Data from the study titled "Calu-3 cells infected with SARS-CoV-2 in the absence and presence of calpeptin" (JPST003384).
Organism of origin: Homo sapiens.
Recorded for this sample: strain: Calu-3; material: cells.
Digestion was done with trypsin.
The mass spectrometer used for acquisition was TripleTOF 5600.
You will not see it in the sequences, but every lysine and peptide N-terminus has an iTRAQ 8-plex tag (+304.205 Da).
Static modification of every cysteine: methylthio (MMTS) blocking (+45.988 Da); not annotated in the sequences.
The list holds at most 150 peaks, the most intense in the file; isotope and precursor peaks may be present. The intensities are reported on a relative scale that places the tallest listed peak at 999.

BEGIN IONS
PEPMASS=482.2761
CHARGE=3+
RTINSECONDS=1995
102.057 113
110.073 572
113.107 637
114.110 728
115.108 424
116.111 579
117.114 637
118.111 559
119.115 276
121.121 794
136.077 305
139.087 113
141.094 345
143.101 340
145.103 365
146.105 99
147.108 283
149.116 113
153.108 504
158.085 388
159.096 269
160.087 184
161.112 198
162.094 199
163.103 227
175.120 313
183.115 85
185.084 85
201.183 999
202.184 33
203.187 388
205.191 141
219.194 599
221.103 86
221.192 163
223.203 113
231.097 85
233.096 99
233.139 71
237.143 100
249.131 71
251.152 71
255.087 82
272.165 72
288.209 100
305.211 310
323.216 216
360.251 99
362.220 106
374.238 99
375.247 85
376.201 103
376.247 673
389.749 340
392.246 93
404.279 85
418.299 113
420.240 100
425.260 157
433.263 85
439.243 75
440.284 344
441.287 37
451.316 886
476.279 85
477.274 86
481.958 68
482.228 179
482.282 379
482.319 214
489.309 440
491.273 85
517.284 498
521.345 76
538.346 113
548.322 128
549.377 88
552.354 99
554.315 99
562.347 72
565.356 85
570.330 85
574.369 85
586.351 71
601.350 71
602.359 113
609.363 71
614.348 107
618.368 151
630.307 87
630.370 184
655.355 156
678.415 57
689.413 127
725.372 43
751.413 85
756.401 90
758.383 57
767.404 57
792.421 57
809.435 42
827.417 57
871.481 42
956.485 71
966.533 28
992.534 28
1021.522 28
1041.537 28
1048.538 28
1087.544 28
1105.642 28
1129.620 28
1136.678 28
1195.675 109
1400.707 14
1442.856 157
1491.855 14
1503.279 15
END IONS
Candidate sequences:
1) ALEATTEHIR [99%]
PTMs: only the fixed ones
Formula: C55[13C]7H105N18[15N]O20
Calculated mass: 1443.7988 Da
Protein match: Talin-1 (TLN1, Q9Y490)
Species: Homo sapiens
Order taken from the database: none
Peak identities: 175.12 is y1, 288.21 is y2, 425.26 is y3, 554.32 is y4, 655.36 is y5, 756.40 is y6, 956.49 is y8, 376.25 is b1, 618.37 is b3, 689.41 is b4, 809.44 is y7-H2O, 476.28 is precursor-H2O+++, 102.06 is E immonium, 110.07 is H immonium, 305.21 is intact tag, 113.11 is tag reporter, 114.11 is tag reporter, 115.11 is tag reporter, 116.11 is tag reporter, 117.11 is tag reporter, 118.11 is tag reporter, 119.12 is tag reporter, 121.12 is tag reporter